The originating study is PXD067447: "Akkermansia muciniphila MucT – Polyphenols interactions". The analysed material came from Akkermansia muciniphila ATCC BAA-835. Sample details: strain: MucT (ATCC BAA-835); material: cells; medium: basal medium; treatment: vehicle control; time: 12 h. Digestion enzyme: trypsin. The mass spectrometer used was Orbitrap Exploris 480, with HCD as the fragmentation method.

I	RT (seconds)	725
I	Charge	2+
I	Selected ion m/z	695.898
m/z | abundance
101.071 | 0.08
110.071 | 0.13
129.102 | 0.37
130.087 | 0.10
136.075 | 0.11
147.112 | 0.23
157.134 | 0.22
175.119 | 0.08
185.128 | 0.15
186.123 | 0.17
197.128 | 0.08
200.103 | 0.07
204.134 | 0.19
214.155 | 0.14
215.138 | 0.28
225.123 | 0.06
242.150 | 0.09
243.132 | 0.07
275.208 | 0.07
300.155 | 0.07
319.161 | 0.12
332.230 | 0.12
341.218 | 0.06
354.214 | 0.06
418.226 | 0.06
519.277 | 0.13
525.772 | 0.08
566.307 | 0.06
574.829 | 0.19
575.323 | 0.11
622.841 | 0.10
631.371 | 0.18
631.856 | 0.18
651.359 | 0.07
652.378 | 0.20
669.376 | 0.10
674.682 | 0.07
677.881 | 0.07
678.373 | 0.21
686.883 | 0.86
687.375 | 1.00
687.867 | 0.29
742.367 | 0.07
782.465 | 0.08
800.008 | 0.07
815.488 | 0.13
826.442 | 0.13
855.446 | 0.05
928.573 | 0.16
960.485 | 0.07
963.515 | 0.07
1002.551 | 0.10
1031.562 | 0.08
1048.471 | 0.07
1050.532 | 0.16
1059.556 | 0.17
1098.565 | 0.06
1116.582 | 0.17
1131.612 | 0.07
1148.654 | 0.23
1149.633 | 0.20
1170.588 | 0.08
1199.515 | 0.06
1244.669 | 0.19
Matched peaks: 147.112 y1+, 275.208 y2+, 332.230 y3+, 815.488 y7+, 928.573 y8+, 1148.654 y10+, 574.829 y10++, 631.371 y11++, 243.132 b2+, 300.155 b3+, 960.485 b8+, 1059.556 b9+, 1116.582 b10+, 1244.669 b11+, 622.841 b11++, 129.102 y1-H2O+, 130.087 y1-NH3+, 1131.612 y10-NH3+, 225.123 b2-H2O+, 1098.565 b10-H2O+, 215.138 a2+, 1031.562 a9+, 686.883 parent-H2O++, 687.375 parent-NH3++, 186.123 int. GK, 136.075 Y immonium
Top candidate: ELGYINRNVGKK
Conf.: 99%
Matched intensity: 56%
Cleavages seen: 9 of 11
Organism: Akkermansia muciniphila